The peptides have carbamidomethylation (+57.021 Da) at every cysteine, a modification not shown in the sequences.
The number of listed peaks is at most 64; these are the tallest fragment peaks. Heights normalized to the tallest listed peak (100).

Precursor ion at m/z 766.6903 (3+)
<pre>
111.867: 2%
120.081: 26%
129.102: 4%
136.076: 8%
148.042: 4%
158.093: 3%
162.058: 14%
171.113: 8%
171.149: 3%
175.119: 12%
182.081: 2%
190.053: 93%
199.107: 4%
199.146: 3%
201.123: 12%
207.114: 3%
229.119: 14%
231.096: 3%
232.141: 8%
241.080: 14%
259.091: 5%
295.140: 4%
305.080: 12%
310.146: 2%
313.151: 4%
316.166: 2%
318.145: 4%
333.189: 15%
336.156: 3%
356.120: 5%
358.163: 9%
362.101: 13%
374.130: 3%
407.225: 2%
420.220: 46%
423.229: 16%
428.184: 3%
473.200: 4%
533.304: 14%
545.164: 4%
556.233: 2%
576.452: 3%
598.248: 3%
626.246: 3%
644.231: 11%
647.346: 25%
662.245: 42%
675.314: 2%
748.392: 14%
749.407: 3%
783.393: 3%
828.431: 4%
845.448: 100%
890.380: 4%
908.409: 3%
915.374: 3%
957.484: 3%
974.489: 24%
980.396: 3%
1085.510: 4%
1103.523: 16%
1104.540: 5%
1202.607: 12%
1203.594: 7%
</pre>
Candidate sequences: {"(+42.01)-M(+15.99)DGSNVTSFVVEEPTNISTGR": "99%"}
Modified residues: acetylation on the N-terminus and oxidation on M1
Formula: C95H152N26O38S
Monoisotopic mass: 2297.0482 Da
Mass error: +0.4 ppm
Matched intensity: 87%
Organism: Homo sapiens
Fragment ions: imm(F) at 120.08 | y1-NH3 at 158.09 | a1 at 162.06 | internal-PT-CO at 171.11 | internal-VV-CO at 171.15 | y1 at 175.12 | b1 at 190.05 | internal-PT at 199.11 | internal-VV at 199.15 | internal-VT at 201.12 | internal-VE at 229.12 | internal-EE-CO at 231.10 | y2 at 232.14 | b2-CH4SO at 241.08 | internal-EE at 259.09 | internal-PTN-H2O at 295.14 | b2 at 305.08 | internal-PTN at 313.15 | internal-TSF-H2O at 318.15 | y3 at 333.19 | internal-TSF at 336.16 | internal-VEE at 358.16 | b3 at 362.10 | internal-DGSN at 374.13 | y4 at 420.22 | y8²⁺ at 423.23 | y5 at 533.30 | b5-H2O at 545.16 | b6-CH4SO at 598.25 | b6-H2O at 644.23 | y6 at 647.35 | b6 at 662.25 | y7 at 748.39 | y8 at 845.45 | y9 at 974.49 | y10 at 1103.52 | y11 at 1202.61

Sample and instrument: Sampled organism(s): Homo sapiens. Cleavage enzyme: trypsin. Precursors were fragmented using HCD.